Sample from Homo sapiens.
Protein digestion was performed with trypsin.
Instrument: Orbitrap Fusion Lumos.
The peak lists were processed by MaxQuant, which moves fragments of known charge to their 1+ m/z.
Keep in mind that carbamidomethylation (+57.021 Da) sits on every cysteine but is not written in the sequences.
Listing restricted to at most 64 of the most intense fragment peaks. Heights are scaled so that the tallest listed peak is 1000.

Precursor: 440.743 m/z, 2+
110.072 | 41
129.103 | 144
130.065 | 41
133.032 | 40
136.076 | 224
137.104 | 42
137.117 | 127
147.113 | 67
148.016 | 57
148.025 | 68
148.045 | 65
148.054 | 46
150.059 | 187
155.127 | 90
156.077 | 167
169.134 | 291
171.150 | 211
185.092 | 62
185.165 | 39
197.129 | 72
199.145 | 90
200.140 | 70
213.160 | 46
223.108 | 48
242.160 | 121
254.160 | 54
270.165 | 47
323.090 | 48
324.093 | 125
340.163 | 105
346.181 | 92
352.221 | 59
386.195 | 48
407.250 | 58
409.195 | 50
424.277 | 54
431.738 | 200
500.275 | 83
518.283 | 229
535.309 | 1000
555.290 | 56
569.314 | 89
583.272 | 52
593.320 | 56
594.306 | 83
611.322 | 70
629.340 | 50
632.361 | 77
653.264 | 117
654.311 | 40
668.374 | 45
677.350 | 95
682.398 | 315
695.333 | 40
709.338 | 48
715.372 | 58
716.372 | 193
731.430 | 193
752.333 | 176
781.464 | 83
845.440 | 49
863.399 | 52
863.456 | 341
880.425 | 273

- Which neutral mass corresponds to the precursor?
  The neutral mass is 879.471 Da, from (m/z − 1.00728) × 2.

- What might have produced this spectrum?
  K[Label:13C(6)15N(2)]AQAQPVM
Certainty: 95%

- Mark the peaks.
  b5 535.309, b5-NH3 518.283, precursor-H2O++ 431.738, b7 731.430, y1 150.059, y3 346.181, b6 632.361, b4 407.250

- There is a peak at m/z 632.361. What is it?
  The peak at m/z 632.361 comes from b6, that is, the first 6 residues (KAQAQP), charge 1+.

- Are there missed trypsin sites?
  There are none.

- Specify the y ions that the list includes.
  y1 and y3.